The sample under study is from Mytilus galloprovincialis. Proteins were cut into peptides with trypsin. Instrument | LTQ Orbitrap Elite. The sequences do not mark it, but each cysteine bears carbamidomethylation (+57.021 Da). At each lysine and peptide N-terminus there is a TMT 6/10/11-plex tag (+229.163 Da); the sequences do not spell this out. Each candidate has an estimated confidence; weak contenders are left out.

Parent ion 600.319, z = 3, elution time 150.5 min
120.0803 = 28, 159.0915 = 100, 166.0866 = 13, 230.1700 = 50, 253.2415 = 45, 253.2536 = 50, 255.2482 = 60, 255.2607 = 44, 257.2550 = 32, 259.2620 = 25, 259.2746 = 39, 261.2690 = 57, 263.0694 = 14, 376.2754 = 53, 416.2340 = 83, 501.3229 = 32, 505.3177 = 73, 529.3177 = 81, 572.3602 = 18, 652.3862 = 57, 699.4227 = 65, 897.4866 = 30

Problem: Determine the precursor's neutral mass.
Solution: Subtract 1.00728 from the m/z and multiply the result by 3: 1797.935 Da.

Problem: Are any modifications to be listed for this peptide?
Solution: Yes. What should be reported: oxidation on M6.

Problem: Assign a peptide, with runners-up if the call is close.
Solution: GEIAVM[+15.9949]DWFEK
Est. probability: 0.98

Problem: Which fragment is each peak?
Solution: 120.08 -> imm. F; 159.09 -> imm. W; 230.17 -> intact tag; 263.07 -> internal M[+15.9949]D; 376.28 -> y1+; 416.23 -> b2+; 501.32 -> a3+; 505.32 -> y2+; 529.32 -> b3+; 652.39 -> y3+; 699.42 -> b5+; 897.49 -> b7-CH4SO+

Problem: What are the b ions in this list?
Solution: b2, b3 and b5.

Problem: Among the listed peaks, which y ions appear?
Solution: y1, y2 and y3.

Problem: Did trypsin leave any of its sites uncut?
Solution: Count: 0.